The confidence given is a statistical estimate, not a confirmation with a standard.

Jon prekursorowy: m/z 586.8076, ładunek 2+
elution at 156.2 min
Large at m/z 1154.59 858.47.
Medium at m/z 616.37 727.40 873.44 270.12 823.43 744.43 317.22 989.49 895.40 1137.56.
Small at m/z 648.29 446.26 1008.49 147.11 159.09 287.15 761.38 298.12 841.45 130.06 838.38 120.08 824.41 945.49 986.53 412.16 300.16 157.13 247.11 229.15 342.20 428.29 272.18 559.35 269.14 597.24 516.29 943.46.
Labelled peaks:
- 147.11: y1
- 317.22: y3
- 446.26: y4
- 559.35: y5
- 616.37: y6
- 744.43: y7
- 858.47: y8
- 727.40: y7-NH3
- 841.45: y8-NH3
- 298.12: b2-NH3
- 412.16: b3-NH3
- 597.24: b5-NH3
- 838.38: b7-H2O
- 895.40: b8-H2O
- 1008.49: b9-H2O
- 287.15: a2
- 300.16: int. GLE
- 159.09: Imm-W
Best candidate: QWNQGLEGLK 99%
Formula: C52H81N15O16
Mass error: +1.8 ppm
Cleavages seen: 7 of 9
Measured neutral mass: 1171.601 Da
Stretches of unproven order: Q1-W2, G8-L9

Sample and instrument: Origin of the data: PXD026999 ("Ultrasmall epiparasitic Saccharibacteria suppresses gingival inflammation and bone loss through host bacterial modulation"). The sample analysed here came from Schaalia odontolytica. Sample conditions: material: cell wall; medium: brain heart infusion (BHI) broth; time: 24 h growth; extract: mutanolysin-released cell wall proteins. Digestion protease: trypsin. Note that the instrument was Orbitrap Fusion.